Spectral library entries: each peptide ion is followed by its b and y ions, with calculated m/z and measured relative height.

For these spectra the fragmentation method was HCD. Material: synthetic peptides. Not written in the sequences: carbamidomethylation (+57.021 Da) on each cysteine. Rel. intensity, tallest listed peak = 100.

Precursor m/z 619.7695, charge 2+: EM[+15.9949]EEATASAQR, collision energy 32
175.119 26 y1
277.085 18 b2
303.178 11 y2
374.215 18 y3
461.247 53 y4
532.284 64 y5
633.331 96 y6
704.369 100 y7
833.411 35 y8
962.454 81 y9

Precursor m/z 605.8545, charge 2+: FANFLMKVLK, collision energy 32
147.113 100 y1
219.113 54 b2
260.197 29 y2
333.156 39 b3
359.265 8 y3
480.224 16 b4
487.360 18 y4
496.802 25 y8 2+
532.320 25 y9 2+
593.308 11 b5
618.401 29 y5
724.349 8 b6
731.485 48 y6
878.553 33 y7
951.512 23 b8
992.596 36 y8
1063.633 13 y9

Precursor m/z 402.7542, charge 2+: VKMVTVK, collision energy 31
147.113 39 y1
228.171 20 b2
246.181 30 y2
347.229 48 y3
353.220 32 y6 2+
359.211 13 b3
446.297 24 y4
458.280 2 b4
559.327 16 b5
577.338 100 y5
658.396 1 b6
705.433 34 y6

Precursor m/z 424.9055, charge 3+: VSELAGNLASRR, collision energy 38
175.119 81 y1
187.108 25 b2
209.630 1 y3 2+
245.148 4 y4 2+
301.690 9 y5 2+
316.150 3 b3
331.220 3 y2
358.712 10 y6 2+
387.222 41 y7 2+
418.252 8 y3
422.741 93 y8 2+
479.283 100 y9 2+
489.289 16 y4
500.271 1 b5
543.804 45 y10 2+
549.799 1 b11 2+
587.320 100 y11 2+
602.373 7 y5
716.416 3 y6
773.438 14 y7
844.475 14 y8
957.559 3 y9

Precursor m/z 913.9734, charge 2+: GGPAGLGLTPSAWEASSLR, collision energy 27
175.119 2 y1
212.103 5 b3
283.140 4 b4
288.203 1 y2
340.162 11 b5
375.235 2 y3
453.246 25 b6
462.267 3 y4
510.267 8 b7
533.304 4 y5
552.278 2 y10 2+
602.801 2 y11 2+
623.351 14 b8
662.347 5 y6
724.399 20 b9
744.396 3 y14 2+
772.907 2 y15 2+
848.426 6 y7
856.952 14 y17 2+
885.463 1 y18 2+
908.484 1 b11
919.463 2 y8
979.521 1 b12
1006.495 3 y9
1103.548 100 y10
1165.600 1 b13
1204.596 56 y11
1294.643 1 b14
1317.680 17 y12
1365.680 1 b15
1374.701 66 y13
1487.785 8 y14
1544.807 10 y15
1615.844 1 y16

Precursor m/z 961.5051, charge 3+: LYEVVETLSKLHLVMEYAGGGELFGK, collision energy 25
147.113 13 y1
204.134 26 y2
277.155 50 b2
351.203 21 y3
406.197 69 b3
505.266 49 b4
604.334 23 b5
650.351 8 y6
706.893 87 b12 2+
733.377 18 b6
763.435 66 b13 2+
764.394 80 y8
804.398 20 y15 2+
812.969 68 b14 2+
834.424 9 b7
835.431 64 y9
878.489 30 b15 2+
943.011 58 b16 2+
947.508 21 b8
968.503 31 y18 2+
998.494 100 y10
1024.542 31 b17 2+
1025.046 38 y19 2+
1060.061 25 b18 2+
1075.569 43 y20 2+
1127.537 32 y11
1140.091 55 y21 2+
1145.593 23 b21 2+
1189.625 72 y22 2+
1239.159 26 y23 2+
1258.577 57 y12
1303.680 39 y24 2+
1357.646 38 y13
1470.730 10 y14

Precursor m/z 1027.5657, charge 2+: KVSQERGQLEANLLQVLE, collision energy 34
148.060 10 y1
228.171 5 b2
261.145 24 y2
315.203 2 b3
360.213 5 y3
443.261 2 b4
488.271 10 y4
513.788 4 b9 2+
572.304 2 b5
578.309 12 b10 2+
601.356 2 y5
613.828 22 b11 2+
670.849 90 b12 2+
727.392 100 b13 2+
728.405 25 b6
783.934 66 b14 2+
785.426 4 b7
847.963 72 b15 2+
897.497 28 b16 2+
913.485 8 b8
954.039 7 b17 2+
1026.569 9 b9
1028.562 7 y9
1155.612 12 b10
1226.649 9 b11
1340.692 7 b12
1453.776 2 b13

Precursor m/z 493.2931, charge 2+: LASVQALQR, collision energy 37
175.119 56 y1
185.128 46 b2
272.160 17 b3
303.178 11 y2
416.262 15 y3
487.299 42 y4
615.357 77 y5
714.426 24 y6
801.458 100 y7
872.495 36 y8

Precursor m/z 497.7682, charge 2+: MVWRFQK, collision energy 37
147.113 13 y1
231.116 12 b2
275.171 2 y2
287.152 2 b4 2+
360.686 1 b5 2+
382.714 5 y5 2+
417.195 1 b3
422.240 7 y3
432.248 10 y6 2+
573.297 11 b4
578.341 13 y4
720.365 4 b5
764.420 100 y5
848.424 5 b6
863.489 34 y6

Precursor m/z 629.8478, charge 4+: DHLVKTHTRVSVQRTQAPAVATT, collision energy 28
120.066 40 y1
221.113 36 y2
253.093 22 b2
366.177 13 b3
465.246 6 b4
653.361 8 b17 3+
709.391 53 b19 3+
742.414 95 b20 3+
766.093 100 b21 3+
799.775 24 b22 3+
1063.583 6 b19 2+
1113.117 3 b20 2+
1148.635 5 b21 2+

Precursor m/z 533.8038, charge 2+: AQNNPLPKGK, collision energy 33
147.113 5 y1
200.103 54 b2
204.134 20 y2
314.146 10 b3
332.229 6 y3
428.189 11 b4
429.282 100 y4
434.256 3 y8 2+
498.285 5 y9 2+
542.366 6 y5
638.326 8 b6
639.419 72 y6
753.462 21 y7
867.505 57 y8